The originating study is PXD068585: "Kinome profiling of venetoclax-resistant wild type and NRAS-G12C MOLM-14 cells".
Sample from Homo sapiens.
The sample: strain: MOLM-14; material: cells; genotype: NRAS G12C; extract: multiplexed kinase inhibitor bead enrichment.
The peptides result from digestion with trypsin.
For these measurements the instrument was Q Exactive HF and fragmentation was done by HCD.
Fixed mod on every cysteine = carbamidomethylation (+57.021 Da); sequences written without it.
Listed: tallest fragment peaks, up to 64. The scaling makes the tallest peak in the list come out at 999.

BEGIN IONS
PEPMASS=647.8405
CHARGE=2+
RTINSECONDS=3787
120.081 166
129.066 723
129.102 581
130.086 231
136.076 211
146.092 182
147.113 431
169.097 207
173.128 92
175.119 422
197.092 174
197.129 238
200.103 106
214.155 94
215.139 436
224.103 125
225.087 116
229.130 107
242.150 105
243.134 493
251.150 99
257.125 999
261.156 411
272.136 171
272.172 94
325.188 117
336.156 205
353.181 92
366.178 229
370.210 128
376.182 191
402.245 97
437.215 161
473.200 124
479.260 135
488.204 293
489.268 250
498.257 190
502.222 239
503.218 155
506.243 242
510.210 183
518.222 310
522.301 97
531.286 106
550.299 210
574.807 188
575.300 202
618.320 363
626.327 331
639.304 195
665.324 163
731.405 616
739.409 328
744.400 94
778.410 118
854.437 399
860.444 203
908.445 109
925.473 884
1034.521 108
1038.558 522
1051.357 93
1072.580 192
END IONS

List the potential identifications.
#1 GAQLADLHLDNK (high, 99%)

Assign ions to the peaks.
{"b3": 257.125, "y8": 925.473, "b2": 129.066, "y1-H2O": 129.102, "y9": 1038.558, "y1": 147.113, "y2": 261.156, "y7": 854.437, "y5": 626.327, "y6": 739.409, "y4": 489.268, "y1-NH3": 130.086, "int DLH": 366.178, "y10-NH3++": 575.300, "y3": 376.182, "y10-H2O++": 574.807, "int ADLH": 437.215, "int DLHL": 479.260, "b4": 370.210, "y8-NH3": 908.445, "b10": 1034.521, "a3": 229.130, "int AQ": 200.103, "int QL": 242.150, "int LH": 251.150, "int QL-CO": 214.155, "b4-NH3": 353.181}

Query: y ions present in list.
y1, y2, y3, y4, y5, y6, y7, y8 and y9.

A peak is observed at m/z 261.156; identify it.
The signal at m/z 261.156 corresponds to y2, namely the last 2 residues (NK), charge 1+.

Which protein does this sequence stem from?
Ketosamine-3-kinase (FN3KRP, Q9HA64), residues 104 to 115.

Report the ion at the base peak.
Ion: b3. m/z: 257.125. Corresponds to the first 3 residues (GAQ), charge 1+.